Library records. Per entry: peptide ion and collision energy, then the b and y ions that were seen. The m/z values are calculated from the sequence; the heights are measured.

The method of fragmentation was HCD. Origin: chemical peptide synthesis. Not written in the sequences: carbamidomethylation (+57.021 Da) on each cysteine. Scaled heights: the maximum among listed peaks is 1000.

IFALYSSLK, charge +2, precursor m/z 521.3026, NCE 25
BEGIN PEAKS
261.16:330 [b2]
332.20:130 [b3]
347.23:10 [y3]
434.26:40 [y4]
445.28:10 [b4]
464.76:40 [y8 2+]
597.32:160 [y5]
710.41:180 [y6]
781.45:1000 [y7]
928.51:290 [y8]
END PEAKS

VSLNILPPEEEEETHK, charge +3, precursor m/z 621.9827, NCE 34
BEGIN PEAKS
147.11:30 [y1]
187.11:90 [b2]
284.17:40 [y2]
385.22:50 [y3]
414.23:60 [b4]
514.26:30 [y4]
527.32:60 [b5]
564.25:190 [y9 2+]
612.77:1000 [y10 2+]
640.40:20 [b6]
643.30:40 [y5]
669.31:60 [y11 2+]
772.35:40 [y6]
901.39:80 [y7]
1030.43:50 [y8]
1127.49:280 [y9]
1224.54:410 [y10]
1337.62:30 [y11]
END PEAKS

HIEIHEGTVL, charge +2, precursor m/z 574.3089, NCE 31
BEGIN PEAKS
132.10:133 [y1]
231.17:156 [y2]
251.15:533 [b2]
315.67:267 [b5 2+]
380.19:578 [b3]
408.70:667 [b7 2+]
459.23:1000 [b8 2+]
493.28:178 [b4]
508.76:289 [b9 2+]
630.34:244 [b5]
655.34:178 [y6]
759.38:156 [b6]
897.47:200 [y8]
1016.52:133 [b9]
END PEAKS

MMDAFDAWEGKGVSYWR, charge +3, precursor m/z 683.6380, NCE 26
BEGIN PEAKS
175.12:10 [y1]
263.09:130 [b2]
378.12:100 [b3]
449.15:40 [b4]
476.75:20 [y8 2+]
541.27:10 [y9 2+]
611.29:40 [y4]
634.31:40 [y10 2+]
669.83:80 [y11 2+]
727.35:120 [y12 2+]
767.38:70 [y6]
800.88:220 [y13 2+]
836.40:210 [y14 2+]
893.91:1000 [y15 2+]
952.50:50 [y8]
959.43:320 [y16 2+]
1081.54:30 [y9]
1267.62:10 [y10]
END PEAKS

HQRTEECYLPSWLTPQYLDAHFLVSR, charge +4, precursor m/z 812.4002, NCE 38
BEGIN PEAKS
175.12:200 [y1]
261.12:20 [b6 3+]
262.15:170 [y2]
266.12:100 [b2]
326.66:80 [b5 2+]
361.22:140 [y3]
379.72:50 [y6 2+]
391.18:170 [b6 2+]
407.55:10 [y10 3+]
415.24:40 [y7 2+]
422.23:70 [b3]
471.20:1000 [b7 2+]
474.30:200 [y4]
523.27:30 [b4]
529.29:30 [y9 2+]
552.73:470 [b8 2+]
601.28:30 [b14 3+]
609.27:240 [b9 2+]
610.82:70 [y10 2+]
621.37:310 [y5]
652.32:90 [b5]
657.80:20 [b10 2+]
701.31:40 [b11 2+]
723.38:220 [y12 2+]
758.43:260 [y6]
773.90:50 [y13 2+]
781.36:250 [b6]
829.47:620 [y7]
941.39:200 [b7]
944.49:370 [y8]
1057.58:310 [y9]
1104.45:230 [b8]
1217.54:220 [b9]
1220.64:300 [y10]
1348.70:60 [y11]
1445.75:510 [y12]
1546.80:90 [y13]
1659.89:30 [y14]
END PEAKS